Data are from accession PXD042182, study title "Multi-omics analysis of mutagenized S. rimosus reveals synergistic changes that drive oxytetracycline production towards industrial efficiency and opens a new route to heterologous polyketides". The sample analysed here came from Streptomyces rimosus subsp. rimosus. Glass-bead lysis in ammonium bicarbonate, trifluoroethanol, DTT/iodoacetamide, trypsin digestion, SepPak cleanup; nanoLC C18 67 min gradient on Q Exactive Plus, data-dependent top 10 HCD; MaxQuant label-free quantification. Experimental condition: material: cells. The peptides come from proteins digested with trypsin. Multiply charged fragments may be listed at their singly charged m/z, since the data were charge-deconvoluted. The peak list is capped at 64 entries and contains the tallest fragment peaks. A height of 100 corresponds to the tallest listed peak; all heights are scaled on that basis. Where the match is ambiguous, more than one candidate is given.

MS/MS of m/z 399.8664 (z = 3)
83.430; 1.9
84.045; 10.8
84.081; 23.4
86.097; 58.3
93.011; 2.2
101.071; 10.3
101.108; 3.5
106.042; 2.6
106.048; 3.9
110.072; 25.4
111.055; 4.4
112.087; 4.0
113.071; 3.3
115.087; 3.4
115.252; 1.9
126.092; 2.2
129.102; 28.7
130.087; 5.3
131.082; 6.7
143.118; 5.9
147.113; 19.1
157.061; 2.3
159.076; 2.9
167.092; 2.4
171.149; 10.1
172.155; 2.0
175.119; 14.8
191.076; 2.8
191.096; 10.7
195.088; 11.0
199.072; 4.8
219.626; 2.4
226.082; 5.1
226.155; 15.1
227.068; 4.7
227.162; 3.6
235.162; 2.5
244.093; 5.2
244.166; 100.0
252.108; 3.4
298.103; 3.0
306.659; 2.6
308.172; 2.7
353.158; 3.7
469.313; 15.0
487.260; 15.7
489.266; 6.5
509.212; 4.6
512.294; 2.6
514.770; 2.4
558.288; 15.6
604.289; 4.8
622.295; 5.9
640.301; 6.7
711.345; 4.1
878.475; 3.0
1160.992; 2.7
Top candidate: IGHGTSSAQDPK
Reliability: 90%
Modifications: none; Calculated monoisotopic mass: 1196.5786 Da; Error: -1.0 ppm; Explained intensity: 70%; Bonds covered: 5 of 11; Protein: Aminodeoxyfutalosine deaminase (add2, A0ABY3YY86); Position in protein: 243-254; Species: Streptomyces rimosus; Observed mass: 1196.577 Da
Identified fragments:
244.166  y2
86.097  imm. L/I
129.102  y1-H2O
110.072  imm. H
84.081  imm. K-NH3
147.113  y1
558.288  y5
226.155  y2-H2O
195.088  internal GH
84.045  imm. Q-NH3
101.071  imm. Q
131.082  internal GT-CO
640.301  b7
143.118  a2
622.295  b7-H2O
130.087  y1-NH3
244.093  internal QD
711.345  b8
353.158  internal GHGT
101.108  imm. K
252.108  internal GHG
159.076  internal GT
308.172  b3
167.092  internal GH-CO